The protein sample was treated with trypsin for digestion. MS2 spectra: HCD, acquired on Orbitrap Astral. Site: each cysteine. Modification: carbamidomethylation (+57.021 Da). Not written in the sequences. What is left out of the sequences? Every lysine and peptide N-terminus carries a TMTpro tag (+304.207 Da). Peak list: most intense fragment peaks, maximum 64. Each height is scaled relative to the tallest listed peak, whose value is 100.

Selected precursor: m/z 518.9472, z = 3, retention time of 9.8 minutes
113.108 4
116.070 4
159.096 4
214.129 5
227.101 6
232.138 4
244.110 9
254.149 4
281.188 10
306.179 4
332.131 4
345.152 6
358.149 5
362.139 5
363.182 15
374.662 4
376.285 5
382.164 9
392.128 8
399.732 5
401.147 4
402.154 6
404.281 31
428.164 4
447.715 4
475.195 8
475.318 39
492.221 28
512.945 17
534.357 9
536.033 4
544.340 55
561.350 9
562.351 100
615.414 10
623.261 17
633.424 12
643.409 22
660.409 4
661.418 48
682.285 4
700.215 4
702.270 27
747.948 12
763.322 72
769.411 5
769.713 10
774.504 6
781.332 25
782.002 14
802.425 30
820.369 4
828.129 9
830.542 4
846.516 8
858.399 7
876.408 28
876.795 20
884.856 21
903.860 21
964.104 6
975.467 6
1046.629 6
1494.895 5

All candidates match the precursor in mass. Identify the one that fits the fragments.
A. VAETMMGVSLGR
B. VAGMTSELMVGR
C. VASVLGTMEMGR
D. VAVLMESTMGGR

Final answer: C, VASVLGTMEMGR. For the b and y ions, the match counts are 3 for A, 3 for B, 11 for C and 3 for D.

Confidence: 99%
Peak annotations: 214.129 = y2-H2O, 232.138 = y2, 362.139 = internal TME, 363.182 = y3, 376.285 = a1, 382.164 = y7-H2O++, 392.128 = internal MEM, 404.281 = b1, 447.715 = y8++, 475.195 = y4-NH3, 475.318 = b2, 492.221 = y4, 512.945 = parent-H2O+++, 534.357 = a3, 544.340 = b3-H2O, 562.351 = b3, 623.261 = y5, 633.424 = a4, 643.409 = b4-H2O, 661.418 = b4, 763.322 = y7-H2O, 774.504 = b5, 781.332 = y7, 876.408 = y8-H2O, 975.467 = y9-H2O